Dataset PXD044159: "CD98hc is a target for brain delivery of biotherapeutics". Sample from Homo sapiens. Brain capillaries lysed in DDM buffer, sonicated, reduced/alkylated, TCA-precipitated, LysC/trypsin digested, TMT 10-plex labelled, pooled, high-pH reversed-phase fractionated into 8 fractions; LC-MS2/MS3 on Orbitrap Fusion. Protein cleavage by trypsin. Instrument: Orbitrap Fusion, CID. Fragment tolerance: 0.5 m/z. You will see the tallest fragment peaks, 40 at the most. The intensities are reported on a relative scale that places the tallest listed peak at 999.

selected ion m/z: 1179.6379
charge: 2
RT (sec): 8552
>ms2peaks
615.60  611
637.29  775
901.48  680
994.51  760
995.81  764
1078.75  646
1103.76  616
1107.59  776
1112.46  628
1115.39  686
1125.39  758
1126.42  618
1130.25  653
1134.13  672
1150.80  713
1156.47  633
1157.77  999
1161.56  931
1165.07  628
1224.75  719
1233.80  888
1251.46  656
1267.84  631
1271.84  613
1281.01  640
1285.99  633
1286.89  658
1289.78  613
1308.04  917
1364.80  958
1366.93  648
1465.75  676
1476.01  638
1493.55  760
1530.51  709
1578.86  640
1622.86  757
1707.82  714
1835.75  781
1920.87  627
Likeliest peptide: [+229.1629]-HAQAVEELTEQLEQFK[+229.1629] (firm)
Elemental formula: C99[13C]8H170N24[15N]2O33
Bond coverage: 9 of 15
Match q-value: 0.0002
Protein: Myosin-11 (MYH11, P35749)
Location: 1201-1216
Peak identities: 1364.80 = y9 | 1107.59 = b8 | 637.29 = b4 | 994.51 = b7 | 1622.86 = y11 | 1707.82 = b13 | 1150.80 = y7 | 1465.75 = b11 | 1578.86 = b12 | 1920.87 = y14